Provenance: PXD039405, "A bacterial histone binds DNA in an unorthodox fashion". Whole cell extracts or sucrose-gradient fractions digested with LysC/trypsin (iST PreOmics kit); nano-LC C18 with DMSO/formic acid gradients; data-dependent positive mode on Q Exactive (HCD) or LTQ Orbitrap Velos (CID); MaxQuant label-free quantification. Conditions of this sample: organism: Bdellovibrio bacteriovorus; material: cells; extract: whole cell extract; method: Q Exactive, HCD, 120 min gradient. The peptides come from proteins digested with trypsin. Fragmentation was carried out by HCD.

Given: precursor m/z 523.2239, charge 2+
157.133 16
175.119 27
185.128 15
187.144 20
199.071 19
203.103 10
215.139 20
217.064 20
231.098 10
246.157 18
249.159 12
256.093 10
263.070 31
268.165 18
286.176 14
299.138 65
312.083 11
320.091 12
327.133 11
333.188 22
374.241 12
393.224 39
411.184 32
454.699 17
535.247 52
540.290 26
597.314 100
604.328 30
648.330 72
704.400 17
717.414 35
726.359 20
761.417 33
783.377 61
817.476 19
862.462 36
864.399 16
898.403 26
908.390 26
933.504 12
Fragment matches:
175.119: y1
199.071: b2-CH4SO
246.157: y2
256.093: b3-CH4SO
263.070: b2
320.091: b3
393.224: y3
540.290: y4
597.314: y5
726.359: y6
783.377: y7
898.403: y8
Peptide call: M[Oxidation]DGEGFFAR (very high)
PTMs: oxidation on M1 | Molecular formula: C45H64N12O15S | Calculated monoisotopic mass: 1044.4335 Da | Mass error: -0.2 ppm | Share of listed intensity explained: 37% | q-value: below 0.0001 | Residues whose order the peaks leave open: none
Probably mixed in: LATLLSDASR (2+), giving b2 185.128, b3 286.176, y3 333.188, y5 535.247, y6 648.330, y7 761.417, y8 862.462, y9 933.504